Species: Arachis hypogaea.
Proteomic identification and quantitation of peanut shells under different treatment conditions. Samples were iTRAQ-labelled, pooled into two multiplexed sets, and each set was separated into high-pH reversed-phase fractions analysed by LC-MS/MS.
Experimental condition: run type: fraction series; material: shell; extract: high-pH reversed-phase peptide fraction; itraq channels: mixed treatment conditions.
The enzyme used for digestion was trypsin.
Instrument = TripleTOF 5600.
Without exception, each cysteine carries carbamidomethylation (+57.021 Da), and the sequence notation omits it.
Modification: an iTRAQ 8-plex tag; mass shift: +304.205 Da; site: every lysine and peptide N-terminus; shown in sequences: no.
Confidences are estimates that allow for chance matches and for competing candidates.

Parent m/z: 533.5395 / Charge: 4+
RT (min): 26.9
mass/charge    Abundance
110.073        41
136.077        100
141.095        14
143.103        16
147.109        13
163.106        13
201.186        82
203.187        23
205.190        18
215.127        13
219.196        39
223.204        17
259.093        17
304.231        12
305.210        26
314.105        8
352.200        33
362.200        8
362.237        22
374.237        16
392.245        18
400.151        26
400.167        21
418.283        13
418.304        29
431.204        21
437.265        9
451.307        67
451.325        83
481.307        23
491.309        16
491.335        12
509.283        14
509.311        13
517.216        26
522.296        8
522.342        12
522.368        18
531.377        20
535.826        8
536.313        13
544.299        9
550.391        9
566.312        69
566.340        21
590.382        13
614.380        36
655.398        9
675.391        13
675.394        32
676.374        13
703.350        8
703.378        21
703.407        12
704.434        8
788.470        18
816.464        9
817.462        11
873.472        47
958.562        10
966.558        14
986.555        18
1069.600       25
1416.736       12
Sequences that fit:
  GFGHIGITVDDTYK (prob. 99%)
Formula: C83[13C]14H151N23[15N]2O28
Theoretical neutral mass: 2130.1571 Da
Precursor error: -13.2 ppm
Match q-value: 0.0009
Neutral mass: 2130.129 Da
Residues the ladder does not order: G3-H4, T8-D11
Assigned peaks: 110.073 = H immonium, 136.077 = Y immonium, 305.210 = whole tag, 352.200 = b4²⁺, 362.237 = b1, 451.325 = y1, 481.307 = a2, 509.311 = b2, 614.380 = y2, 675.391 = a4, 703.378 = b4, 788.470 = a5, 816.464 = b5, 873.472 = b6, 986.555 = b7, 1069.600 = b8-H2O, 1416.736 = b11